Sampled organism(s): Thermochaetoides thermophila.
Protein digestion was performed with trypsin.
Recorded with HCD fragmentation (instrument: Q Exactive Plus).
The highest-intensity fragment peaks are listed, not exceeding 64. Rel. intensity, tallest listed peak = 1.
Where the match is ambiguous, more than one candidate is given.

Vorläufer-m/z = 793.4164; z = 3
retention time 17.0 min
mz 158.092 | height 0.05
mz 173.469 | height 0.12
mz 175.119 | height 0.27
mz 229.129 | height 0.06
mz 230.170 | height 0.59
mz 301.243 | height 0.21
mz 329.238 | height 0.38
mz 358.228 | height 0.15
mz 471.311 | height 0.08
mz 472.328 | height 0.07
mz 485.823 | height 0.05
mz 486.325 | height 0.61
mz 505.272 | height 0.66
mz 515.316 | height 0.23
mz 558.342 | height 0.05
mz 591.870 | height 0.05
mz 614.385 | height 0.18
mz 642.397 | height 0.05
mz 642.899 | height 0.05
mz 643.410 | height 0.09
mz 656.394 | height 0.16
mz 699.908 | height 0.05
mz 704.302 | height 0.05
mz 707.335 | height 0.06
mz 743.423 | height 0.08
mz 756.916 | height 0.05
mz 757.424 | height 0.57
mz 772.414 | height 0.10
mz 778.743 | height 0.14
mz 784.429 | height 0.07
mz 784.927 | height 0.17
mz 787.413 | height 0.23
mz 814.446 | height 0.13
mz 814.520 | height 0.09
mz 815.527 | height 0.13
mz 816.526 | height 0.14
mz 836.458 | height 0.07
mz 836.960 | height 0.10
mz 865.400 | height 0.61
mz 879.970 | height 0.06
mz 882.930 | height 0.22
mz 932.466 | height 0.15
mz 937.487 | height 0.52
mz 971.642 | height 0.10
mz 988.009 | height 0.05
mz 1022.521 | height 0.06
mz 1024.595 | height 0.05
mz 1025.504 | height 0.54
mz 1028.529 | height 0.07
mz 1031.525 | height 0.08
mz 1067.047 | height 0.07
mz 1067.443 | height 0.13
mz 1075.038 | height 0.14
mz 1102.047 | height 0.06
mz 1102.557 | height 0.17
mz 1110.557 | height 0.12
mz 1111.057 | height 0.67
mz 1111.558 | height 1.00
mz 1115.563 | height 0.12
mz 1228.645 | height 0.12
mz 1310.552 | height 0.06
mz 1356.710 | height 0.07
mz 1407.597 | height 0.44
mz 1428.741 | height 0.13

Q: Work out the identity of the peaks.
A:
175.119	y1+ +R
505.272	y5+
707.335	y7+ +SD
865.400	y9+ +GT
1310.552	y14+
1407.597	y15+ +P
704.302	y15++
882.930	y16++ +K[TMT6plex]
932.466	y17++ +V
1025.504	y18++ +W
329.238	b1+ +[TMT6plex]-V
515.316	b2+ +W
614.385	b3+ +V
971.642	b4+ +K[TMT6plex]
486.325	b4++
591.870	b7++ +PGG
656.394	b8++ +E
699.908	b9++ +S
757.424	b10++ +D
836.458	b12++ +GT
879.970	b13++ +S
937.487	b14++ +D
988.009	b15++ +T
1031.525	b16++ +S
1067.047	b17++ +A
1102.557	b18++ +A
158.092	y1-NH3+
229.129	y2-NH3+
1022.521	b16-H2O++
301.243	a1+
787.413	p-H2O+++
643.410	int. WVK[TMT6plex]
230.170	cleaved tag
836.960	b12++ iso1

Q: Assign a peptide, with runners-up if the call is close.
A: [TMT6plex]-VWVK[TMT6plex]PGGESDGTSDTSAAR [firm, 99%]